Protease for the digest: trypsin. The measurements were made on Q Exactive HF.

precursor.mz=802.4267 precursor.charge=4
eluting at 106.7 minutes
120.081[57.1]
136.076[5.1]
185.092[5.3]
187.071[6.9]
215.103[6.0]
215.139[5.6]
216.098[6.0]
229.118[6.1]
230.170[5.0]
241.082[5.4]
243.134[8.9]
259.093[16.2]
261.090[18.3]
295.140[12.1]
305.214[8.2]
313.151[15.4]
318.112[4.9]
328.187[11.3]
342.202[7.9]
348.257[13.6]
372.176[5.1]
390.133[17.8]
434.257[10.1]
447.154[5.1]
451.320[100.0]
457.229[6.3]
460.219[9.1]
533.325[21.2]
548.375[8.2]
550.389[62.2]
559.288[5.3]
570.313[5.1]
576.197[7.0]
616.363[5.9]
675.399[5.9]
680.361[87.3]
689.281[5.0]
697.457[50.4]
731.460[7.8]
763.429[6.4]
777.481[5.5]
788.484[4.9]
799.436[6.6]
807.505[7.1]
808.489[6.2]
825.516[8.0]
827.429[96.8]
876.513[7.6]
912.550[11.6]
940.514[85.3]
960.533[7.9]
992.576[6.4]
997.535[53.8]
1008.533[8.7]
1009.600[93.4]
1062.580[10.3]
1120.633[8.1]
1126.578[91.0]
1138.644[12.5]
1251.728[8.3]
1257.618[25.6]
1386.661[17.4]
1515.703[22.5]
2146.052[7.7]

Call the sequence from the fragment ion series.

From precursor m/z 802.4267 and charge 4+, the neutral mass comes to 3205.678 Da.

y series, read from the C-terminus, starting from water plus a proton (19.018):
y1 451.320: +432.302 = K(+304.21)
y2 550.389: +99.069 = V
y3 697.457: +147.068 = F
y4 825.516: +128.059 = Q
y5 912.550: +87.034 = S
y6 1009.600: +97.050 = P
y7 1138.644: +129.044 = E
y8 1251.728: +113.084 = L/I
Subtract the last y ion from the whole peptide (MH+): 1954.96 = an open gap

b ladder, starting at 1.007 for a proton, read from the N-terminus:
b1 434.257: +433.250 = E with the terminal +304.21
b2 533.325: +99.068 = V
b3 680.361: +147.036 = M(+15.99)
b4 827.429: +147.068 = F
b5 940.514: +113.085 = L/I
b6 997.535: +57.021 = G
b7 1126.578: +129.043 = E
b8 1257.618: +131.040 = M
b9 1386.661: +129.043 = E
b10 1515.703: +129.042 = E

b 1515.703 plus y 1251.728 differs from the neutral mass plus two protons by 440.26 = an open gap

Result: (tmtpro)-EVM(ox)FLGEMEE[440.26 Da]LEPSQFVK(tmtpro), incomplete where a mass is shown. L stands for leucine or isoleucine, which have the same mass.

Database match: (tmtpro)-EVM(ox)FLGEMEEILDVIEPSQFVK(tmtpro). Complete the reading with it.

440.26 = ILDV (calculated 440.263)
Its calculated mass is 3205.679 Da, and the precursor gives 3205.678.

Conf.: secure, 99%
Interpreted peaks: y1 at 451.320 | b4 at 827.429 | y6 at 1009.600 | b7 at 1126.578 | b3 at 680.361 | b5 at 940.514 | y2 at 550.389 | imm(F) at 120.081 | b6 at 997.535 | y3 at 697.457 | b8 at 1257.618 | b10 at 1515.703 | b2 at 533.325 | internal EM at 261.090 | internal EME at 390.133 | b9 at 1386.661 | internal EE at 259.093 | internal PSQ at 313.151 | y7 at 1138.644 | internal PSQ-H2O at 295.140 | y5 at 912.550 | internal LDV at 328.187 | b7-CH4SO at 1062.580 | b1 at 434.257 | internal PSQF at 460.219 | internal EI at 243.134 | y8 at 1251.728 | cleaved tag at 305.214 | y7-H2O at 1120.633 | y4 at 825.516 | internal ILD at 342.202 | b5-CH4SO at 876.513 | y4-H2O at 807.505 | internal GE at 187.071 | a4 at 799.436 | y6-NH3 at 992.576 | b4-CH4SO at 763.429 | internal DVIE at 457.229 | y4-NH3 at 808.489 | internal LD at 229.118 | internal SQ at 216.098 | internal DV at 215.103 | b3-CH4SO at 616.363 | internal EI-CO at 215.139 | internal EE-H2O at 241.082 | internal PS at 185.092 | internal PSQFV at 559.288 | internal GEME at 447.154 | internal EEI at 372.176 | internal GEM at 318.112